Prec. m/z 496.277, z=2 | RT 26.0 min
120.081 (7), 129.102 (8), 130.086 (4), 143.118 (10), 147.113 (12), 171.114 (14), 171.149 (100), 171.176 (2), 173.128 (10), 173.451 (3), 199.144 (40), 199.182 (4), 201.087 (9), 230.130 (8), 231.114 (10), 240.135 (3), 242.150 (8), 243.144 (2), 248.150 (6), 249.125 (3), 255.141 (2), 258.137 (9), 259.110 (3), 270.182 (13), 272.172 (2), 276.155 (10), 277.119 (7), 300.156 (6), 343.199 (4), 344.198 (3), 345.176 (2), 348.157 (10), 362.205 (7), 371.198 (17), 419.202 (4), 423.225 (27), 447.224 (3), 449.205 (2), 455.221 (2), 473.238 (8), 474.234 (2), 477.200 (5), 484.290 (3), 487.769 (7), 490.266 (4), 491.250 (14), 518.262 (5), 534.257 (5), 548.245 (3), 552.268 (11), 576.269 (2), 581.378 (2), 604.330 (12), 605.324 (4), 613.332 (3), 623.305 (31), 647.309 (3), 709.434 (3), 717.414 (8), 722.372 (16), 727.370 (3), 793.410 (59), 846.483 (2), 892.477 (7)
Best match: VVAVAEFEK (almost certain, 99%)
PTMs: none
Elemental formula: C46H74N10O14
Calculated monoisotopic mass: 990.5386 Da
Backbone bonds with an ion: 8 of 8
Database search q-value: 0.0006
Source protein: Glutamate dehydrogenase (gluD, D5RE87)
Location: 238-246
Species: Fusobacterium nucleatum
Observed mass: 990.539 Da
Labelled peaks: immonium F = 120.081, y1-18 = 129.102, y1-17 = 130.086, internal-VA-28 = 143.118, y1 = 147.113, internal-VA = 171.114, a2 = 171.149, b2 = 199.144, internal-AE = 201.087, internal-AVA = 242.150, internal-EF-28 = 249.125, internal-EF-18 = 259.110, b3 = 270.182, y2 = 276.155, internal-EF = 277.119, internal-VAE = 300.156, internal-AEF = 348.157, y3 = 423.225, internal-VAEF = 447.224, internal-AEFE = 477.200, prec-17^2+ = 487.769, y4-18 = 534.257, y4 = 552.268, y5 = 623.305, y6 = 722.372, y7 = 793.410, y8 = 892.477

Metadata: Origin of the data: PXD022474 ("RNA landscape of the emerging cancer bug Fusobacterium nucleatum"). The sample under study is from Fusobacterium nucleatum subsp. nucleatum ATCC 23726. Conditions of this sample: strain: ATCC 23726. Peptides were generated by digestion with trypsin. How were the spectra acquired? On Orbitrap Fusion, using HCD.